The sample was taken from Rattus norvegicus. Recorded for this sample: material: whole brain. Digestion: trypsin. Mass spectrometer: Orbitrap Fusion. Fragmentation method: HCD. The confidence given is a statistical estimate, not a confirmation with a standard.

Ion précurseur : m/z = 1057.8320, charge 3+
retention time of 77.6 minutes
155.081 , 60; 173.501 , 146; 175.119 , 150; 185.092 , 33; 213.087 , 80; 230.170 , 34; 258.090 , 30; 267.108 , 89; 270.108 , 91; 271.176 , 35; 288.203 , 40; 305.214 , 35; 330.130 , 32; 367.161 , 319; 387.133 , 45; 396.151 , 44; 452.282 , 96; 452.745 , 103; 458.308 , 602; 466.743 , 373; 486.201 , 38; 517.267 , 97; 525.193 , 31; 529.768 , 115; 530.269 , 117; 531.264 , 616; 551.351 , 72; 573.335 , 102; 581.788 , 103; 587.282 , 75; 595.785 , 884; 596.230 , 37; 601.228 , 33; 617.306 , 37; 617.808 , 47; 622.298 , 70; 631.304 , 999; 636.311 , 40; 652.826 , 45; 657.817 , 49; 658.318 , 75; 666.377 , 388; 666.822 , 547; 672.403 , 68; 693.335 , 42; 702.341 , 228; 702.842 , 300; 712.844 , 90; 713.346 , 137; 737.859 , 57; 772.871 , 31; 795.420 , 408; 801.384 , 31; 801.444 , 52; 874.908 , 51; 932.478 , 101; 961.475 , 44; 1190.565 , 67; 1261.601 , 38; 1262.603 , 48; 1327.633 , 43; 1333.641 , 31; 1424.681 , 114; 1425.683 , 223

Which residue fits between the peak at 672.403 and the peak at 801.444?
It works out to 129.041, which fits glutamate (E) (residue mass 129.043).

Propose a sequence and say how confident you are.
* [+304.2071]-FVDEHEEAAAASGEPGPDPC[+57.0215]EVDGLLR: 99%

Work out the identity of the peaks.
155.08 int. PG; 175.12 y1; 185.09 int. PD-CO; 213.09 int. PD; 258.09 int. PC[+57.0215]; 267.11 int. EH; 270.11 int. GPD; 271.18 y2-NH3; 288.20 y2; 305.21 whole tag; 330.13 int. EEA; 367.16 int. PGPD; 387.13 int. PC[+57.0215]E; 396.15 int. EHE; 452.28 b1; 458.31 y4; 466.74 b5++; 486.20 int. PC[+57.0215]EV; 525.19 int. EHEE; 529.77 y9++; 530.27 y9++ isotope; 531.26 b6++; 551.35 b2; 573.34 y5; 587.28 y10++; 595.79 b7++; 601.23 int. PC[+57.0215]EVD; 622.30 b8-H2O++; 631.30 b8++; 657.82 b9-H2O++; 658.32 b9-H2O++ isotope; 666.38 b3; 666.82 b9++; 672.40 y6; 693.34 b10-H2O++; 702.34 b10++; 702.84 b10++ isotope; 712.84 y13++; 713.35 y13++ isotope; 737.86 b11++; 795.42 b4; 801.44 y7; 932.48 b5; 961.48 y8; 1190.57 b7; 1261.60 b8; 1262.60 b8 isotope; 1327.63 y12; 1424.68 y13

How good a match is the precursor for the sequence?
Using the theoretical m/z of 1057.8335, one obtains an error of -1.4 ppm.

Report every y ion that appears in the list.
y1, y2, y4, y5, y6, y7, y8, y9, y10, y12 and y13.

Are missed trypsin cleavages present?
Zero.